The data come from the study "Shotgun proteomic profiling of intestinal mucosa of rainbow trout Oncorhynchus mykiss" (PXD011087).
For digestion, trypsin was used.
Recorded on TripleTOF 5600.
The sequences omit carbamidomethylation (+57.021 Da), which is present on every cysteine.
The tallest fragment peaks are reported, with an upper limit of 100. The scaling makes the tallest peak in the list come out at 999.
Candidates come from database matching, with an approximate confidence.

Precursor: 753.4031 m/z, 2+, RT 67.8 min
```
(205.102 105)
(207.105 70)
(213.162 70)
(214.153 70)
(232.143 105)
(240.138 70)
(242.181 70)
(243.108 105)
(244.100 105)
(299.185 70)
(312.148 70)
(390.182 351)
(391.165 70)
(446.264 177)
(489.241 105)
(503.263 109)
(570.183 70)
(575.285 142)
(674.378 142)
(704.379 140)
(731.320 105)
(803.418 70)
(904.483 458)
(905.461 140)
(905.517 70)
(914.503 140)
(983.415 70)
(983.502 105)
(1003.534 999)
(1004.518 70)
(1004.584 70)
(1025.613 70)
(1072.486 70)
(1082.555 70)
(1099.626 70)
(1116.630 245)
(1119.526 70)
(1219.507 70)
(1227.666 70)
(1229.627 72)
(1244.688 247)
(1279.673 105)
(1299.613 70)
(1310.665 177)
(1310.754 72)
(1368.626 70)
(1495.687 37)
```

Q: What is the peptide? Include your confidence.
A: FNQIVTEVETLGR, probability 99%

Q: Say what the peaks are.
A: y2 = 232.143; y4 = 446.264; y6 = 674.378; y7 = 803.418; y8 = 904.483; y9 = 1003.534; y10 = 1116.630; y11 = 1244.688; b3 = 390.182; b4 = 503.263; y11-NH3 = 1227.666; int. IV = 213.162; int. NQ = 243.108

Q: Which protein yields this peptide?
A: Elastin microfibril interfacer 1a (emilin1a, A0A8K9XJP4), residues 564 to 576 (not unique: other genes encoding it, 1).